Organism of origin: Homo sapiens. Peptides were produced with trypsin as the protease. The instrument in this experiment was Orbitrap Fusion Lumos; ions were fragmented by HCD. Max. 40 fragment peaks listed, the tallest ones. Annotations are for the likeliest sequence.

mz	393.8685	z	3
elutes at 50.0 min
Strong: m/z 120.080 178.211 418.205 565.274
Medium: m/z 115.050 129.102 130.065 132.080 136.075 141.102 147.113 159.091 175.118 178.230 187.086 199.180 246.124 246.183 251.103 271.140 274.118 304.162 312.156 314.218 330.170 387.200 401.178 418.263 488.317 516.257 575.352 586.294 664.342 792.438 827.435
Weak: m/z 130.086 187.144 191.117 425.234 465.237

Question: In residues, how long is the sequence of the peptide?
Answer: Residue count: 8.

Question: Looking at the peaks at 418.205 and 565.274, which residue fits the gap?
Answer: Here the gap is 147.069, a match for phenylalanine (F) with its residue mass of 147.068.

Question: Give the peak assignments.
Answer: 120.08 [imm(F)], 159.09 [imm(W)], 175.12 [y1], 246.12 [a2], 274.12 [b2], 304.16 [y2], 401.18 [y3-NH3], 418.21 [y3], 516.26 [b3], 565.27 [y4], 664.34 [y5]

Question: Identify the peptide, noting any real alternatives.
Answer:
1. SWK[GG]VFNER (near certain, 99%)

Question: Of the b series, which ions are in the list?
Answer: b2 and b3.